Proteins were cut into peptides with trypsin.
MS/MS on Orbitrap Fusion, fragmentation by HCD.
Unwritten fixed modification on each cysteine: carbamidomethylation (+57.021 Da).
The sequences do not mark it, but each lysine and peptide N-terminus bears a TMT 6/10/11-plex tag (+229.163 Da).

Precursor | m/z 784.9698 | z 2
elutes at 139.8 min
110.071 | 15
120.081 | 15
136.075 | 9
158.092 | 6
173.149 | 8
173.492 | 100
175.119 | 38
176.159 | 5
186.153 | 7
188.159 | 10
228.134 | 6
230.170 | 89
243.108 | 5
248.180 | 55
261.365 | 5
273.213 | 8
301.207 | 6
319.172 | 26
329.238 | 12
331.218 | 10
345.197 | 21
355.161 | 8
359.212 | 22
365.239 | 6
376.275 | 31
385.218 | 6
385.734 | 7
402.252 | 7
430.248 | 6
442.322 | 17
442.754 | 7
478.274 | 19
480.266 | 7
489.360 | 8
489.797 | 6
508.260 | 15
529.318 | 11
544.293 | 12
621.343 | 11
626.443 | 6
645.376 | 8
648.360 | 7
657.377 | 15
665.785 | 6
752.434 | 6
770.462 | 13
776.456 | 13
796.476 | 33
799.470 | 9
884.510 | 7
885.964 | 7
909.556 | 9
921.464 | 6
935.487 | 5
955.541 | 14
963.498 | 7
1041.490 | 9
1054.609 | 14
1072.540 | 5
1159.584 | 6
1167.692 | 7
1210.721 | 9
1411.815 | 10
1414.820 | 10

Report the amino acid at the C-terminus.
Arginine [R].

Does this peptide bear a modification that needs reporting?
No reportable modification.

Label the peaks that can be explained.
y1	175.119
y7	799.470
y11	1210.721
b1	359.212
b2	430.248
b3	544.293
b4	657.377
b5	770.462
b6	884.510
b7	955.541
b8	1054.609
b9	1167.692
y1-NH3	158.092
y3-NH3	385.218
a1	331.218
p-NH3++	776.456
whole tag	230.170

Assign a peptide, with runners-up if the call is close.
EANLLNAVIVQR (near certain)